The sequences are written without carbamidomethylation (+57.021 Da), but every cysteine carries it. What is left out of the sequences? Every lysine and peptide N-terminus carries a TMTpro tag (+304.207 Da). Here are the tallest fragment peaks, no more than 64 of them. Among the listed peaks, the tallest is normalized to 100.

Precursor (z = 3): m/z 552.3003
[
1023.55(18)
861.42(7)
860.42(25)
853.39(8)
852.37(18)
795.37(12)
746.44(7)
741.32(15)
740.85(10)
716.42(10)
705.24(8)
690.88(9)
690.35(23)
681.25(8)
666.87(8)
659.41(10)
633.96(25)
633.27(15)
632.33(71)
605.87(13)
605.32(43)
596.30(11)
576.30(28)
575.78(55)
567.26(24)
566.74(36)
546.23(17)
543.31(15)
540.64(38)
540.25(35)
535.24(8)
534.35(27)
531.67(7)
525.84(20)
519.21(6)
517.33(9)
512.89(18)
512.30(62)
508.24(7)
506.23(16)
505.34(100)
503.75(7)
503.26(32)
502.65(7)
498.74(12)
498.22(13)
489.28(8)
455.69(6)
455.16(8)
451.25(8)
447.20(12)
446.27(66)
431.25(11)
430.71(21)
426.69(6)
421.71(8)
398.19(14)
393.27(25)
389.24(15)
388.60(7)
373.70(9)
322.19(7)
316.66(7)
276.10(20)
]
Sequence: TVPGSGGYWGLTR
Probability: 99%
Alternatives: -
Mods: only the fixed ones | Formula: C69[13C]7H116N18[15N]2O21 | Calculated monoisotopic mass: 1653.8799 Da | Share of listed intensity explained: 63% | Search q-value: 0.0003 | From protein: Beta-lactamase (KY5_2906c, A0A291Q913) | Taxon: Streptomyces formicae | Neutral mass: 1653.879 Da | Residues whose order the peaks leave open: T1-V2, P3-G4
Fragment matches:
| m/z | ion |
|---|---|
| 276.10 | y2 |
| 389.24 | y3 |
| 446.27 | y4 |
| 632.33 | y5 |
| 316.66 | y5^2 |
| 795.37 | y6 |
| 398.19 | y6^2 |
| 852.37 | y7 |
| 426.69 | y7^2 |
| 455.16 | y8^2 |
| 498.74 | y9^2 |
| 575.78 | y11^2 |
| 505.34 | b2 |
| 659.41 | b4 |
| 746.44 | b5 |
| 860.42 | b7 |
| 430.71 | b7^2 |
| 1023.55 | b8 |
| 512.30 | b8^2 |
| 605.32 | b9^2 |
| 633.96 | b10^2 |
| 690.35 | b11^2 |
| 740.85 | b12^2 |
| 393.27 | b6-18^2 |
| 421.71 | b7-18^2 |
| 503.26 | b8-18^2 |
| 596.30 | b9-18^2 |
| 447.20 | y4+i |
| 506.23 | b2+i |
| 633.27 | y5+i |
| 853.39 | y7+i |
| 861.42 | b7+i |

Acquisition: organism=Streptomyces formicae. Recorded for this sample: material: whole-cell biomass; medium: SFM agar; time: 5 days growth. The protease used was trypsin. Note that the data were acquired on Orbitrap Eclipse with CID fragmentation. Fragment tolerance: 0.5 m/z.